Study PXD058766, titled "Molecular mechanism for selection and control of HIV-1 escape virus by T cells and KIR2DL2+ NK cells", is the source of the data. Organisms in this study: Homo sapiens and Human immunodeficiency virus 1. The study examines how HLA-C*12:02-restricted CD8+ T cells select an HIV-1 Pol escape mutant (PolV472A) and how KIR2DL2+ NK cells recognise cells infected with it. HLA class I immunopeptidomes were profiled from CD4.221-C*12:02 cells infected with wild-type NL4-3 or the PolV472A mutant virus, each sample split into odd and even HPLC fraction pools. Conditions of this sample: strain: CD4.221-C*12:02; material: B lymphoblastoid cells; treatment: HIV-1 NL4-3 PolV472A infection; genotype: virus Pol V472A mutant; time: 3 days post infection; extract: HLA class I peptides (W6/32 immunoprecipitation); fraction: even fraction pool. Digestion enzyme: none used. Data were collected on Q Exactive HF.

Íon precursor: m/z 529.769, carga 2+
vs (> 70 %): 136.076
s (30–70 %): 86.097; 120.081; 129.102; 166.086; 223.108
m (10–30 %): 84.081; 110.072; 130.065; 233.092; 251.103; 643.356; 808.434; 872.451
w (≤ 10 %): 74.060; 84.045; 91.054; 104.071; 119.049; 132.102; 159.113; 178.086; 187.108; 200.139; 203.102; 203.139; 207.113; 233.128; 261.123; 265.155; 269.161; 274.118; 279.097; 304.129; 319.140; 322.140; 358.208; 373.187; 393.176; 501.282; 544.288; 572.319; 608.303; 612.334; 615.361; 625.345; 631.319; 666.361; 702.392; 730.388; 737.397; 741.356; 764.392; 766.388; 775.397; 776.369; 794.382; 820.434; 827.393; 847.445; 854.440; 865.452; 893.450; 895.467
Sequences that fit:
#1 YSAAKSWVF (prob. 99%)
Formula: C52H71N11O13; Calculated mass: 1057.5233 Da; Matched intensity: 62%; Bond coverage: 7 of 8; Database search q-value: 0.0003; Protein's organism: Homo sapiens; Order not fixed by the main ion series: K5-S6
Peak annotations: [(84.08, "imm. K-17"), (120.08, "imm. F"), (136.08, "imm. Y"), (166.09, "y1"), (200.14, "internal AK"), (223.11, "a2"), (233.09, "b2-18"), (251.10, "b2"), (265.16, "y2"), (274.12, "internal SW"), (304.13, "b3-18"), (322.14, "b3"), (358.21, "internal SAAK"), (373.19, "internal SWV"), (393.18, "b4"), (501.28, "internal KSWV"), (608.30, "b6"), (666.36, "y5"), (737.40, "y6"), (766.39, "a7"), (776.37, "b7-18"), (794.38, "b7"), (808.43, "y7"), (865.45, "a8"), (893.45, "b8"), (895.47, "y8")]